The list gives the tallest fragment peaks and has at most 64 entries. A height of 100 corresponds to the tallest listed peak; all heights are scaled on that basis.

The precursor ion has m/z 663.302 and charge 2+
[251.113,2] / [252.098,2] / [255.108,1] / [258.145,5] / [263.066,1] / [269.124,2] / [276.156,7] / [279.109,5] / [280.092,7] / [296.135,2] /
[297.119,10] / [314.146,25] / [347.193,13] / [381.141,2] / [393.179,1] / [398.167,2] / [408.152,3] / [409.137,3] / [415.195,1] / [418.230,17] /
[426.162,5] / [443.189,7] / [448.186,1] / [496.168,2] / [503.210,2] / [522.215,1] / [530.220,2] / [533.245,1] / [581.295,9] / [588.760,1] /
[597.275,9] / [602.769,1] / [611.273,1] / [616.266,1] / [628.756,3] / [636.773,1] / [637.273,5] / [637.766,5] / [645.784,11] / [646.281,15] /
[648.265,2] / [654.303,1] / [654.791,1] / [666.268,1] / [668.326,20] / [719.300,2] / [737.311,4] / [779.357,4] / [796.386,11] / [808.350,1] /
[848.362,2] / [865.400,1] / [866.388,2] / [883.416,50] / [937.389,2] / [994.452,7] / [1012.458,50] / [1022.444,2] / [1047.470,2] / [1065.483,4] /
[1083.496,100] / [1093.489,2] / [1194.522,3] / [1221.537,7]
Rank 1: NQAESQSYAAEK
P(correct): 0.99
Alternatives: none
Molecular formula: C54H84N16O23
Calculated mass: 1324.5895 Da
Bond coverage: 9 of 11
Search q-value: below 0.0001
Protein match: Chaperone protein DnaK (dnaK, A0AAE6KSK2)
Residues: 530-541
Taxon: Myxococcus xanthus
Neutral mass: 1324.589 Da
Residues whose order the peaks leave open: N1-Q2, E11-K12
Ion assignments: y2 at 276.156, y3 at 347.193, y4 at 418.230, y5 at 581.295, y6 at 668.326, y7 at 796.386, y8 at 883.416, y9 at 1012.458, y10 at 1083.496, b3 at 314.146, b4 at 443.189, b5 at 530.220, y2-H2O at 258.145, y7-NH3 at 779.357, y8-H2O at 865.400, y8-NH3 at 866.388, y9-H2O at 994.452, y10-H2O at 1065.483, y10-H2O(2+) at 533.245, y11-NH3 at 1194.522, y11-H2O(2+) at 597.275, b3-H2O at 296.135, b3-NH3 at 297.119, b4-NH3 at 426.162, a4 at 415.195, p-H2O(2+) at 654.303, p-NH3(2+) at 654.791, int SYAA at 393.179

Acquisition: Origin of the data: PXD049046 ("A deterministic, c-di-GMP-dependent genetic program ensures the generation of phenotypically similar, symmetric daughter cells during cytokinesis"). Species of origin: Myxococcus xanthus. Sample details: material: cells; treatment: biotin 100 µM and cephalexin 35 µg/ml; time: 4 h; medium: 1% CTT liquid medium; extract: streptavidin enrichment of biotinylated proteins, on-bead tryptic digest. The peptides come from proteins digested with trypsin. Precursors were fragmented using HCD; instrument: Orbitrap Exploris 480.